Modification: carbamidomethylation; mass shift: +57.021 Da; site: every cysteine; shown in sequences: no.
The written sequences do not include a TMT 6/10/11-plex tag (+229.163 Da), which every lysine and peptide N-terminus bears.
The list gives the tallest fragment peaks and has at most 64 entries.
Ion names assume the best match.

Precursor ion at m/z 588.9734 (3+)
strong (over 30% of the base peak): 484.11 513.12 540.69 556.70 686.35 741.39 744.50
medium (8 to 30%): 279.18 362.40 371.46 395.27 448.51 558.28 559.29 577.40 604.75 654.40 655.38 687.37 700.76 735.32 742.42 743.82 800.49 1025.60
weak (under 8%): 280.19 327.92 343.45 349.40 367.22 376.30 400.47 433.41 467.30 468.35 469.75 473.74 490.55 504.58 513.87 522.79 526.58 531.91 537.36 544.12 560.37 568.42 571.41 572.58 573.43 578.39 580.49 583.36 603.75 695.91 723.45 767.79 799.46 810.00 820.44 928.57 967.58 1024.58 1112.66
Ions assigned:
395.27,y(3) +YGR
558.28,y(4) +Y
686.35,y(5) +Q
799.46,y(6) +L
400.47,y(6)^2
1024.58,y(9) +PGA
513.12,y(9)^2
556.70,y(10)^2 +S
367.22,b(1) +H
468.35,b(2) +T
654.40,b(3) +W
741.39,b(4) +S
371.46,b(4)^2
448.51,b(6)^2 +PG
484.11,b(7)^2 +A
540.69,b(8)^2 +L
604.75,b(9)^2 +Q
723.45,b(4)-H2O
362.40,b(4)-H2O^2
820.44,b(5)-H2O
559.29,y(4) isotope
687.37,y(5) isotope
Hits: {"HTWSPGALQYYGR": "99%"}
Molecular formula: C79[13C]4H118N21[15N]O21
Error: +2.1 ppm
Share of listed intensity explained: 55%
Bond coverage: 9 of 12
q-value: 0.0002
Protein: Synaptojanin-2 (SYNJ2, O15056)
Residues: 835-847
Order not shown by the fragments: P5-G6, Y11-R13

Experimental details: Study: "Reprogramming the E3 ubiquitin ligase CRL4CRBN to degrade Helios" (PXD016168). The sample was taken from Homo sapiens. Recorded for this sample: run type: fraction series; strain: Jurkat; material: cells; health: T-cell acute lymphoblastic leukemia cell line; time: 4 hours; tmt channels: vehicle (DMSO) x3, ALV1 1 µM, ALV2 1 µM; fraction: 22. The protease used was trypsin. Run on Orbitrap Fusion Lumos, fragmented with CID. The fragment scans are low resolution (about ±0.5 m/z).